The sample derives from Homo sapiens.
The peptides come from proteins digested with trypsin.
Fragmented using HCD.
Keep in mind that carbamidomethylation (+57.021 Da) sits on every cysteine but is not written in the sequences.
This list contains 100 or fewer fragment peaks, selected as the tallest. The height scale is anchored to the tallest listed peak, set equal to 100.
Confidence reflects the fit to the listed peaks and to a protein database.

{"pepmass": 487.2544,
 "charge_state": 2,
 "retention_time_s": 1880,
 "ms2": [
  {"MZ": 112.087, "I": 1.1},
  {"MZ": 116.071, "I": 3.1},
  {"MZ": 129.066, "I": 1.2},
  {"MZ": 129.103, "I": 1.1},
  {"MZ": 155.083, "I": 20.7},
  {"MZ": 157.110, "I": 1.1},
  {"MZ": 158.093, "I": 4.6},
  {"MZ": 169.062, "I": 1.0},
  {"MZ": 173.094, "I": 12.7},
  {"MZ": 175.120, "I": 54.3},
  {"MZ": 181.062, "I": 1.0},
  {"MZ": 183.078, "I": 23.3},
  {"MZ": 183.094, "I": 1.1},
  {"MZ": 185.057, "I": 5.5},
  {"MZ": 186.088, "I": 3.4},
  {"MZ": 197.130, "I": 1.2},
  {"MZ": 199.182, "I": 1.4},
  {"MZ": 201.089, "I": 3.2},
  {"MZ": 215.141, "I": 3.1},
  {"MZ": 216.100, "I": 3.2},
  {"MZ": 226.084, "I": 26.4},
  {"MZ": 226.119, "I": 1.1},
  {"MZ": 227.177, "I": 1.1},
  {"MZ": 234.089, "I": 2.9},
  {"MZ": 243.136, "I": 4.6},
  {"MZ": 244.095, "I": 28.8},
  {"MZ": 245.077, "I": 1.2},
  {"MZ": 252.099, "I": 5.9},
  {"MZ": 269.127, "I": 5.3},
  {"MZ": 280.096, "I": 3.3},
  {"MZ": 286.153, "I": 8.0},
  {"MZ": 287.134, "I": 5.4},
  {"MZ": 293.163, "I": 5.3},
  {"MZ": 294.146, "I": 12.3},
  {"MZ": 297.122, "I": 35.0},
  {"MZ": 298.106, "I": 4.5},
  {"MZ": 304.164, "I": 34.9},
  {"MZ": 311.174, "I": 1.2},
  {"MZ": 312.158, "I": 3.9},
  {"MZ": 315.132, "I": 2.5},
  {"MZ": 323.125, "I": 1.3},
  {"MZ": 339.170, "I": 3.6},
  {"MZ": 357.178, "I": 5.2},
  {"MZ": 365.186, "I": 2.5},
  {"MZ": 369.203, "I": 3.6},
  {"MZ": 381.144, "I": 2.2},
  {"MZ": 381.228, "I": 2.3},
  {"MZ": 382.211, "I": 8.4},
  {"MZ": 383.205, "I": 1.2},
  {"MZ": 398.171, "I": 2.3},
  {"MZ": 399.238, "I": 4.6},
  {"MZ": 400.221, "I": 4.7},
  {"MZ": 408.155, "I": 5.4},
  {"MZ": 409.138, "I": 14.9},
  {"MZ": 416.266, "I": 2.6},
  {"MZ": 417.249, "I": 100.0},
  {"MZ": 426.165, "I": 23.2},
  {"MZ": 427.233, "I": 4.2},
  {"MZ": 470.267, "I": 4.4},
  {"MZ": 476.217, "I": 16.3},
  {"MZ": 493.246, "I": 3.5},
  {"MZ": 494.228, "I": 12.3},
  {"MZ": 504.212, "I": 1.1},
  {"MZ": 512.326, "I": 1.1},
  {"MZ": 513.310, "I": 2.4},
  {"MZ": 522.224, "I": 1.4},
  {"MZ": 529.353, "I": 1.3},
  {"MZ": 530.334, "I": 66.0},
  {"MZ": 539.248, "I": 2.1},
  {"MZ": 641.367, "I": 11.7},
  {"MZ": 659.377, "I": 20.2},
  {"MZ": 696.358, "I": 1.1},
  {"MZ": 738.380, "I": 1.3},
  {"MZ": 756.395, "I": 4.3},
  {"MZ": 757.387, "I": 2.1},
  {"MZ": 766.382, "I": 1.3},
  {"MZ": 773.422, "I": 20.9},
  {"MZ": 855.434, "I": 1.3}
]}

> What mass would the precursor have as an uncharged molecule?
The expression (m/z − 1.00728) × 2 evaluates to 972.494 Da.

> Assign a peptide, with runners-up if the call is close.
1. EANEILQ[Deamidated]R	very high

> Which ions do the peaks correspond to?
112.087	imm. R-NH3
157.110	y1-H2O
158.093	y1-NH3
173.094	a2
175.120	y1
183.078	b2-H2O
186.088	int(AN)
199.182	int(IL-CO)
201.089	b2
215.141	int(EI-CO)
216.100	int(NE-CO)
226.084	int(NE-H2O)
227.177	int(IL)
243.136	int(EI)
244.095	int(NE)
286.153	y2-H2O
287.134	a3
297.122	b3-H2O
298.106	b3-NH3
304.164	y2
315.132	b3
339.170	int(NEI-H2O)
357.178	int(NEI)
399.238	y3-H2O
400.221	y3-NH3
417.249	y3
426.165	b4-H2O
470.267	int(NEIL)
512.326	y4-H2O
513.310	y4-NH3
530.334	y4
539.248	b5-H2O
641.367	y5-H2O
659.377	y5
756.395	y6-NH3
773.422	y6

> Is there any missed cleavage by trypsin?
No, none.

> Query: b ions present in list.
b2 and b3.

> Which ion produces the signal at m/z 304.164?
m/z: 304.164 | Ion: y2 | Description: the last 2 residues (QR), charge 1+